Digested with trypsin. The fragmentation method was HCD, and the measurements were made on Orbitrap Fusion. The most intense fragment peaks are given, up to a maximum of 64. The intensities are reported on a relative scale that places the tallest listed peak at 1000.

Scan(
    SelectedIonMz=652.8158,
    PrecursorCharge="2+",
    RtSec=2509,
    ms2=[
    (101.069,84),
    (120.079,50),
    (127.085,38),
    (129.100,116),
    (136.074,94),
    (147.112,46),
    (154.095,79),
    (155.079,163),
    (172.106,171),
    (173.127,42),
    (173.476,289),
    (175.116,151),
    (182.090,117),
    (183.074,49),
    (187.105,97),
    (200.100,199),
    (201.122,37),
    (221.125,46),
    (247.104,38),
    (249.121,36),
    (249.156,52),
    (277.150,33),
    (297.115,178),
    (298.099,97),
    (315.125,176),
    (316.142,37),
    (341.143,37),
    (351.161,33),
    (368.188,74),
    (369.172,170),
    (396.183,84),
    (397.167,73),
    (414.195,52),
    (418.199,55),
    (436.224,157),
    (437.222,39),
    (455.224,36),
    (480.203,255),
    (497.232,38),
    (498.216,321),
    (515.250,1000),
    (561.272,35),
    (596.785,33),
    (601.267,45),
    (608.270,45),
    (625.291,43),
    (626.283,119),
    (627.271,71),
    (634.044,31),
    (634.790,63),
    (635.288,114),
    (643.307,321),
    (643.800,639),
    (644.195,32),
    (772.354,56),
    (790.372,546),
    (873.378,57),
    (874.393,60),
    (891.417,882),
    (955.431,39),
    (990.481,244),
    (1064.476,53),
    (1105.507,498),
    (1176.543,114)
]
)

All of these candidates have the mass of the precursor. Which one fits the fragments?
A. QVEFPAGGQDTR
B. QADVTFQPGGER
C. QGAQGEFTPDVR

B, namely QADVTFQPGGER. Matched fragment ions of the b and y series: 2 for A, 11 for B and 2 for C.

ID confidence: confident
Marked peaks: 101.069 -> a1, 120.079 -> imm. F, 127.085 -> int(PG-CO), 155.079 -> int(PG), 172.106 -> a2, 173.127 -> int(VT-CO), 175.116 -> y1, 182.090 -> b2-H2O, 183.074 -> b2-NH3, 200.100 -> b2, 201.122 -> int(VT), 221.125 -> int(TF-CO), 249.121 -> int(TF), 297.115 -> b3-H2O, 298.099 -> b3-NH3, 315.125 -> b3, 341.143 -> int(PGGE), 396.183 -> b4-H2O, 397.167 -> b4-NH3, 414.195 -> b4, 418.199 -> y4, 497.232 -> b5-H2O, 498.216 -> b5-NH3, 515.250 -> y5, 625.291 -> y6-H2O, 626.283 -> y6-NH3, 643.307 -> y6, 643.800 -> precursor-H2O++, 772.354 -> b7-H2O, 790.372 -> b7, 874.393 -> y8-NH3, 891.417 -> y8, 990.481 -> y9, 1105.507 -> y10, 1176.543 -> y11